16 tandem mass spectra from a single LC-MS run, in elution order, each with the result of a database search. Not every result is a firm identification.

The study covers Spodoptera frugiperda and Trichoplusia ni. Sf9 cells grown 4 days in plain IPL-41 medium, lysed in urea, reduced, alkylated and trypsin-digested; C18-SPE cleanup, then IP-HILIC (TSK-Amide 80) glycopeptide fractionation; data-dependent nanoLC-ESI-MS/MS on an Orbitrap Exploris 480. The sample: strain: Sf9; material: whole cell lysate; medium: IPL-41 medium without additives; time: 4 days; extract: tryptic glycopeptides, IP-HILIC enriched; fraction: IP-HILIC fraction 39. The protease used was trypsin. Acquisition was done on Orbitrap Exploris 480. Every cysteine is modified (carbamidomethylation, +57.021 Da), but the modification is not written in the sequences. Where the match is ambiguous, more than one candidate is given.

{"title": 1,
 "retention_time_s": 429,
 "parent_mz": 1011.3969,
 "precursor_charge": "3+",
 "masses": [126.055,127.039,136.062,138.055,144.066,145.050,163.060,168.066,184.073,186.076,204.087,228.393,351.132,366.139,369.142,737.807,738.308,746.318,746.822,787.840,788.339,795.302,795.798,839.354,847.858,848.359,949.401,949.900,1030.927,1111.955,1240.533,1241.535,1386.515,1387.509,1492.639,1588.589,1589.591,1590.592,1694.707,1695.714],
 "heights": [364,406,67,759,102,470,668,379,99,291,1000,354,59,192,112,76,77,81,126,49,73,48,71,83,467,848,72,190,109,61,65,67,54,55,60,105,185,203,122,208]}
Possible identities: no reliable match

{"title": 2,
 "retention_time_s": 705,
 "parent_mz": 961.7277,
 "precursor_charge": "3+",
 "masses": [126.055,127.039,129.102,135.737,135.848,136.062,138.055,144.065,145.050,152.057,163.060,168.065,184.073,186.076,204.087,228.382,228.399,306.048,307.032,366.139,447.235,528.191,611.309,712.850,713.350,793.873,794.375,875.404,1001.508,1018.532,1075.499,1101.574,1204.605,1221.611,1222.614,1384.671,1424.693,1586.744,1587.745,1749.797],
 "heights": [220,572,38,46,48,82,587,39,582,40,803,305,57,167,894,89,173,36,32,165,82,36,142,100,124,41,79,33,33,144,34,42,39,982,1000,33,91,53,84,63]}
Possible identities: no reliable match

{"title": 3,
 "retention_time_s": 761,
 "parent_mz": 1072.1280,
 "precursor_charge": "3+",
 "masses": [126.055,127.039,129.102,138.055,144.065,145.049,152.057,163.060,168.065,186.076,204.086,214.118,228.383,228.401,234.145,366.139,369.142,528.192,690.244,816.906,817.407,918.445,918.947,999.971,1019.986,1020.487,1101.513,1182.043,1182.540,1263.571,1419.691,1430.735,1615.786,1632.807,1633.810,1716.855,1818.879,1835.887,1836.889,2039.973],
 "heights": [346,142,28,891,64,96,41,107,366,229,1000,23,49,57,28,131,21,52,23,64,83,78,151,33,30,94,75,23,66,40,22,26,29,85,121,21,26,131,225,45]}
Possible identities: unassigned

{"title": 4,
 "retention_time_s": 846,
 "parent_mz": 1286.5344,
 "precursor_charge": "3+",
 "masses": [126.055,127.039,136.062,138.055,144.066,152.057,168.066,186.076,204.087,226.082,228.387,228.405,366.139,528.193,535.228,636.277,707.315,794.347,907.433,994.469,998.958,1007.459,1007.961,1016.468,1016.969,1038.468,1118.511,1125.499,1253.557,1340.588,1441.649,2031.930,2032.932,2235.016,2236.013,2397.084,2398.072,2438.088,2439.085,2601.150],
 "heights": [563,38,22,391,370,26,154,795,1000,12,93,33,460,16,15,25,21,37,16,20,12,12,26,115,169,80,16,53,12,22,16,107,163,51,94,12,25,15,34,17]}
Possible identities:
  ITTSSTTSQSPFSATN(HexNAc5Hex5)NCK, probability 90%
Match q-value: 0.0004
Organism: Spodoptera frugiperda
Peak annotations: 204.087 = HexNAc; 186.076 = HexNAc-H2O; 366.139 = HexHexNAc; 138.055 = HexNAc fragment; 144.066 = HexNAc fragment; 1016.969 = Y0++ 13C; 2032.932 = Y0 13C; 168.066 = HexNAc-2H2O; 1016.468 = Y0++; 2031.930 = Y0; 2236.013 = Y1 13C; 1038.468 = y9; 1125.499 = y10; 2235.016 = Y1; 794.347 = y7; 2439.085 = Y2 13C; 636.277 = y5; 1340.588 = y12; 707.315 = y6; 994.469 = b10; 528.193 = Hex2HexNAc; 1441.649 = y13; 907.433 = b9; 2438.088 = Y2; 535.228 = y4; 1253.557 = y11

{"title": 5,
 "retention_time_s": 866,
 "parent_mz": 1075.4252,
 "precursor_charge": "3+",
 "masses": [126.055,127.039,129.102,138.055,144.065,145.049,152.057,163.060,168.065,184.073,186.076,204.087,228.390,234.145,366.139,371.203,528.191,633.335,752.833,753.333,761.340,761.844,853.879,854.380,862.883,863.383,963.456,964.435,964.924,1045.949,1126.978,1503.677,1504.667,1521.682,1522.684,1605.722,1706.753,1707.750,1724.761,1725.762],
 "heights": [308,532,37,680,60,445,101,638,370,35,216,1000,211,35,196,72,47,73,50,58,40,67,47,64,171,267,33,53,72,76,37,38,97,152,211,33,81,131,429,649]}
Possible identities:
  ESLDN(HexNAc2Hex8)GSADYVHSK, probability 90%
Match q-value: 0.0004
Peak annotations: 204.087 = HexNAc; 138.055 = HexNAc fragment; 1725.762 = Y1 13C; 1724.761 = Y1; 168.065 = HexNAc-2H2O; 863.383 = Y1++ 13C; 186.076 = HexNAc-H2O; 1522.684 = Y0 13C; 366.139 = HexHexNAc; 862.883 = Y1++; 1521.682 = Y0; 633.335 = y5; 371.203 = y3; 761.844 = Y0++ 13C; 144.065 = HexNAc fragment; 964.435 = Y2++; 528.191 = Hex2HexNAc; 761.340 = Y0++; 129.102 = y1-H2O; 234.145 = y2; 963.456 = y9

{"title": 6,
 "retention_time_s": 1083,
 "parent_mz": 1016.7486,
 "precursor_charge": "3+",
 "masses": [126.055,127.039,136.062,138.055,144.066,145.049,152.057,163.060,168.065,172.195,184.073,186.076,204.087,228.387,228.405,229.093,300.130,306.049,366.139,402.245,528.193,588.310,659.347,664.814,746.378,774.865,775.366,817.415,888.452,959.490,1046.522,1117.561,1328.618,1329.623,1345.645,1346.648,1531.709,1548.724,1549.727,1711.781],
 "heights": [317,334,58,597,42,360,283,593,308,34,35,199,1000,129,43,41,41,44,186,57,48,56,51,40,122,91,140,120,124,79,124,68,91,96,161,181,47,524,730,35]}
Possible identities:
  NN(HexNAc2Hex8)ASAAASAADNLR, probability 90%
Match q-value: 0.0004
Peak annotations: 204.087 = HexNAc; 1549.727 = Y1 13C; 138.055 = HexNAc fragment; 1548.724 = Y1; 168.065 = HexNAc-2H2O; 186.076 = HexNAc-H2O; 366.139 = HexHexNAc; 1346.648 = Y0 13C; 1345.645 = Y0; 775.366 = Y1++ 13C; 1046.522 = y11; 888.452 = y9; 746.378 = y7; 817.415 = y8; 774.865 = Y1++; 959.490 = y10; 1117.561 = y12; 402.245 = y3; 588.310 = y5; 659.347 = y6; 528.193 = Hex2HexNAc; 144.066 = HexNAc fragment; 300.130 = b3; 229.093 = b2

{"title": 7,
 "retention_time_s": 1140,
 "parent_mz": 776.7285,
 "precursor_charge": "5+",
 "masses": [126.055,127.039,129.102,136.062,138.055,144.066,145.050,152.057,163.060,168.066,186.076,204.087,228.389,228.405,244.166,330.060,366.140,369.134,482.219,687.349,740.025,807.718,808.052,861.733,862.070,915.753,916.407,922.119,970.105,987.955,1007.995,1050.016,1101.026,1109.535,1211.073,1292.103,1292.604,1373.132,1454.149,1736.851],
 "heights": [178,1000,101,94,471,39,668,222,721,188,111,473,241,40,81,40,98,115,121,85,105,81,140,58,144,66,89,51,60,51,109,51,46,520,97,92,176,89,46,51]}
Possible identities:
  CAHLPKYN(HexNAc2Hex9)DTKPCSVPK, probability 90%
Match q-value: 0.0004
Peak annotations: 1109.535 = Y1++; 204.087 = HexNAc; 138.055 = HexNAc fragment; 168.066 = HexNAc-2H2O; 1292.604 = Y3++ 13C; 862.070 = Y3+++ 13C; 808.052 = Y2+++ 13C; 482.219 = b4; 369.134 = b3; 186.076 = HexNAc-H2O; 1007.995 = Y0++; 740.025 = Y1+++; 129.102 = y1-H2O; 366.140 = HexHexNAc; 1211.073 = Y2++; 1292.103 = Y3++; 1373.132 = Y4++; 687.349 = y6; 244.166 = y2; 807.718 = Y2+++; 915.753 = Y4+++; 861.733 = Y3+++; 1454.149 = Y5++; 144.066 = HexNAc fragment

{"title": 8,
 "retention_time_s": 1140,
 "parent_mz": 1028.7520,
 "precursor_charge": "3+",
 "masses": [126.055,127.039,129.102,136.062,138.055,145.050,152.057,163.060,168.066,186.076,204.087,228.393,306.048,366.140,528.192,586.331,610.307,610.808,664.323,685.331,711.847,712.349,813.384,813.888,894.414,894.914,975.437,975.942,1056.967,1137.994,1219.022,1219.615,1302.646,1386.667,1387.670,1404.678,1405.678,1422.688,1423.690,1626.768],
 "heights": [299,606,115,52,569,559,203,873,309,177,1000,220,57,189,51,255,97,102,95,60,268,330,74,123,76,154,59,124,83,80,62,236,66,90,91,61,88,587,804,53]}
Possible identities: none found

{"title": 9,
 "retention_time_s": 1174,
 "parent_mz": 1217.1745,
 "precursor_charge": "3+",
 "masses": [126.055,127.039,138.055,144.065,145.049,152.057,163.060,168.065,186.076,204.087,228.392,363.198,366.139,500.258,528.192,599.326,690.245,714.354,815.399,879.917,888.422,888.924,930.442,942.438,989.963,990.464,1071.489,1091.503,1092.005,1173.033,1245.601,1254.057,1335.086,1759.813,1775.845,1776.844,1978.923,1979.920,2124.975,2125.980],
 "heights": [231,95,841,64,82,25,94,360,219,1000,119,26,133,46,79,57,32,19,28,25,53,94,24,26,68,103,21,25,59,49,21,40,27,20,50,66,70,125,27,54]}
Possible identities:
  NVTTDNLTDVHTSR carrying about 2077 Da of N-glycan of unsettled composition, probability 90%
Peak annotations: 204.087 = HexNAc; 138.055 = HexNAc fragment; 168.065 = HexNAc-2H2O; 186.076 = HexNAc-H2O; 366.139 = HexHexNAc; 1979.920 = Y2 13C; 990.464 = Y2++ 13C; 888.924 = Y1++ 13C; 528.192 = Hex2HexNAc; 1978.923 = Y2; 989.963 = Y2++; 1776.844 = Y1 13C; 144.065 = HexNAc fragment; 599.326 = y5; 2125.980 = Y2+Fuc 13C; 888.422 = Y1++; 1775.845 = Y1; 500.258 = y4; 815.399 = y7; 2124.975 = Y2+Fuc; 363.198 = y3; 714.354 = y6

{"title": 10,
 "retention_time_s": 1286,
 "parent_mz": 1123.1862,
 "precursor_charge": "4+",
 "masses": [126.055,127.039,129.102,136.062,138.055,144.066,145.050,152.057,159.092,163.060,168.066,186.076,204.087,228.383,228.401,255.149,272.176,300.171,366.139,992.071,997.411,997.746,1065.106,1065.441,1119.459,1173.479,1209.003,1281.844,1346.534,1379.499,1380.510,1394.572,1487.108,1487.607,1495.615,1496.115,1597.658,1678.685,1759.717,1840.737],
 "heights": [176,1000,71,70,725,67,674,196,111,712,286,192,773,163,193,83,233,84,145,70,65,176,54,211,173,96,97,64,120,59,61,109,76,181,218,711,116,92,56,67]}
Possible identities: no reliable match

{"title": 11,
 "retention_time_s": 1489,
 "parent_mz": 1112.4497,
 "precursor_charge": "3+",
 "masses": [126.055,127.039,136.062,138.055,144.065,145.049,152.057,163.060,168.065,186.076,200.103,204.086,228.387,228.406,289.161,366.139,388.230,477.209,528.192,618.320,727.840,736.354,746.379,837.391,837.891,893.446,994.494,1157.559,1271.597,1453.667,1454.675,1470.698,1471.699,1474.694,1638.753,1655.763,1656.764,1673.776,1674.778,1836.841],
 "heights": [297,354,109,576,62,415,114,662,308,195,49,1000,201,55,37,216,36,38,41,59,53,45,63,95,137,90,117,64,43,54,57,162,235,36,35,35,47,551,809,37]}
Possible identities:
  AQN(HexNAc2Hex9)YTFQTEVNR, probability 90%
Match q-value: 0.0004
Peak annotations: 204.086 = HexNAc; 1674.778 = Y1 13C; 138.055 = HexNAc fragment; 1673.776 = Y1; 168.065 = HexNAc-2H2O; 1471.699 = Y0 13C; 366.139 = HexHexNAc; 186.076 = HexNAc-H2O; 1470.698 = Y0; 837.891 = Y1++ 13C; 994.494 = y8; 837.391 = Y1++; 893.446 = y7; 1157.559 = y9; 746.379 = y6; 144.065 = HexNAc fragment; 618.320 = y5; 200.103 = b2; 1271.597 = y10; 528.192 = Hex2HexNAc; 477.209 = b4; 289.161 = y2; 388.230 = y3

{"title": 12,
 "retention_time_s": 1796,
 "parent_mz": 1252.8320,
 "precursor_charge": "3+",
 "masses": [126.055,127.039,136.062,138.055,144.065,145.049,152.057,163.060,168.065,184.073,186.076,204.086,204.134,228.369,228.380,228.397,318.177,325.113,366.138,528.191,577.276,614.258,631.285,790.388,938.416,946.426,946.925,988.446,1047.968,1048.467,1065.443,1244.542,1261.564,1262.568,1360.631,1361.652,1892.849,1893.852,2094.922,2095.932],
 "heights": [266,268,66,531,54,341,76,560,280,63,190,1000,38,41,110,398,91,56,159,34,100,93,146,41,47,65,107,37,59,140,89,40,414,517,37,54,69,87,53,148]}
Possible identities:
  LNGSCVPVCDNVCVNGK with an N-glycan of composition HexNAc2Hex9 (+1864.634 Da) (unlocalised), probability 90%
Peak annotations: 204.086 = HexNAc; 138.055 = HexNAc fragment; 1262.568 = y11 13C; 1261.564 = y11; 168.065 = HexNAc-2H2O; 186.076 = HexNAc-H2O; 366.138 = HexHexNAc; 631.285 = b6; 1048.467 = Y1++ 13C; 946.925 = Y0++ 13C; 577.276 = y5; 614.258 = b6-NH3; 318.177 = y3; 1065.443 = y9; 946.426 = Y0++; 1047.968 = Y1++; 144.065 = HexNAc fragment; 2094.922 = Y1; 790.388 = y7; 1244.542 = y11-NH3; 204.134 = y2; 1360.631 = y12; 528.191 = Hex2HexNAc

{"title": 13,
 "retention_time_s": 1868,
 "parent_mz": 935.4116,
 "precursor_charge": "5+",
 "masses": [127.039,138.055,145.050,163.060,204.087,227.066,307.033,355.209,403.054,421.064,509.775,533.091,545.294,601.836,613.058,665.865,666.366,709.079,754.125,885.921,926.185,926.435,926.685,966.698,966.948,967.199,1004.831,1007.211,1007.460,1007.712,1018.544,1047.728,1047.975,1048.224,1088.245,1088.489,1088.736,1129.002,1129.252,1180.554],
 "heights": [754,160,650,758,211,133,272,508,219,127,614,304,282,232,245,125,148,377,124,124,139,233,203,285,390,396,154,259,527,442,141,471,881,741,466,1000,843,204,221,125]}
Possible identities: no reliable match

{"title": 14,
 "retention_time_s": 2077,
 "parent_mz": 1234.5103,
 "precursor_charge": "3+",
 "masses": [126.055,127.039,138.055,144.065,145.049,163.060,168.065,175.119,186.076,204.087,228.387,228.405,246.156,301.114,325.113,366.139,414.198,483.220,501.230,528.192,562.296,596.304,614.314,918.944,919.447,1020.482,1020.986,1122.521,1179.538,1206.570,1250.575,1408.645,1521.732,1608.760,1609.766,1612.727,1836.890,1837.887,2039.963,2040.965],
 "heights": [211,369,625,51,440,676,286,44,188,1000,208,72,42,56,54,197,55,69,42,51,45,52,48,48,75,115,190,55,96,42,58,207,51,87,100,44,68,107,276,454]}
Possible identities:
  GSSSISIGTAGGWN(HexNAc2Hex9)STQAR, probability 90%
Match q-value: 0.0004
Peak annotations: 204.087 = HexNAc; 138.055 = HexNAc fragment; 2040.965 = Y1 13C; 168.065 = HexNAc-2H2O; 2039.963 = Y1; 366.139 = HexHexNAc; 1020.986 = Y1++ 13C; 186.076 = HexNAc-H2O; 1020.482 = Y1++; 1837.887 = Y0 13C; 919.447 = y8; 1836.890 = Y0; 301.114 = b4-H2O; 414.198 = b5-H2O; 144.065 = HexNAc fragment; 528.192 = Hex2HexNAc; 918.944 = Y0++; 614.314 = b7-H2O; 562.296 = y5; 175.119 = y1; 246.156 = y2; 501.230 = b6-H2O

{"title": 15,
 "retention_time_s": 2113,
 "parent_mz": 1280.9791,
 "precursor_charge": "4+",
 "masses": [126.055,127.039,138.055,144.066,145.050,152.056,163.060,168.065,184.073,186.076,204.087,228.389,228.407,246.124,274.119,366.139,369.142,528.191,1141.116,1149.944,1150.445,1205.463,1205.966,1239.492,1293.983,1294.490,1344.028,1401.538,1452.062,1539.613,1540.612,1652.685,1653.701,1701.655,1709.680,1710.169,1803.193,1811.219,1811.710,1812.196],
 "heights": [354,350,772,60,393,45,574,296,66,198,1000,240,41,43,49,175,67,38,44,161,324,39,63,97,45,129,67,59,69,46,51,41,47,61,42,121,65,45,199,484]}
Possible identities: no reliable match

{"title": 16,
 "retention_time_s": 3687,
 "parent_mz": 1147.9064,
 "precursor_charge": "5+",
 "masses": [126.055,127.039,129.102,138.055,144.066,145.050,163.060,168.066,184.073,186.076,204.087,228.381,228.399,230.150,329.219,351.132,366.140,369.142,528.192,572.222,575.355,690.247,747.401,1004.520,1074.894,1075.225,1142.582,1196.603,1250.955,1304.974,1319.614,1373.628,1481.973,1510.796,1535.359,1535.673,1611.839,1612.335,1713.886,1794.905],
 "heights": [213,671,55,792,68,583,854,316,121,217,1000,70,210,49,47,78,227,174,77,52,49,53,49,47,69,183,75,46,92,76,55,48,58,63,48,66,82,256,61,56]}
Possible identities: none found